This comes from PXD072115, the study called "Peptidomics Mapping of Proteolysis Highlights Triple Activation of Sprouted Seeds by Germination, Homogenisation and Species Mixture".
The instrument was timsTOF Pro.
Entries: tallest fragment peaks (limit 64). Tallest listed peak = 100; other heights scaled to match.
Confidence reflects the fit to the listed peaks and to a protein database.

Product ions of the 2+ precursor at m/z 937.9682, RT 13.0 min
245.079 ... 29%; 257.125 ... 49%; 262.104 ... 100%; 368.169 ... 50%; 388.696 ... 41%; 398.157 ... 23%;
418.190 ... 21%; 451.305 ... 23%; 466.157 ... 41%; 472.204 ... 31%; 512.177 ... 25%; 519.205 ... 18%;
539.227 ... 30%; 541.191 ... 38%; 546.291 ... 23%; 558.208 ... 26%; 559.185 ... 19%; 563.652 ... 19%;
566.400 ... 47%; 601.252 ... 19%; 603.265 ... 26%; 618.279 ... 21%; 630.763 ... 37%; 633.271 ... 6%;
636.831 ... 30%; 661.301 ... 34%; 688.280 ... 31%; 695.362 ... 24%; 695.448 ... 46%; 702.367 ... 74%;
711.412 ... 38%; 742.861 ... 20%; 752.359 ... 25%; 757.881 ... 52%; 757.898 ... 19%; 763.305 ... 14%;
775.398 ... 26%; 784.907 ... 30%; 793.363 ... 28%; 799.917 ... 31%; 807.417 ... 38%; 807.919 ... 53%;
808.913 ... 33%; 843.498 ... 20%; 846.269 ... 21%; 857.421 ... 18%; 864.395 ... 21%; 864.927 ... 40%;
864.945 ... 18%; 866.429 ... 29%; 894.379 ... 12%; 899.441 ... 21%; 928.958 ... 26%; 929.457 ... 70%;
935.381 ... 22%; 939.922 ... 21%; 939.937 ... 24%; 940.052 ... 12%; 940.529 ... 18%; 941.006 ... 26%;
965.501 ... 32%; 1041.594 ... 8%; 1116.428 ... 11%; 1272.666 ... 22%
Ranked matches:
- VKKPIENMTSSGNQVDQ 99%
Molecular formula: C77H131N23O29S
Intensity explained: 34%
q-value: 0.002
Protein: Seed biotin-containing protein SBP65 (LOC101504303, A0A1S2XET4)
Species: Cicer arietinum
Observed mass: 1873.922 Da
Cleavage: one end was not made by the enzyme
Interpreted peaks: y2 (262.104), parent-NH3++ (929.457), b15++ M+1 (807.919), b14++ (757.881), b5 (566.400), b6 (695.448), b16++ (864.927), b15++ (807.417), y4-NH3 (472.204), b12++ (636.831), y2-NH3 (245.079), y5 (603.265), parent-H2O++ (928.958), b12 (1272.666), b8 (940.529), b9 (1041.594)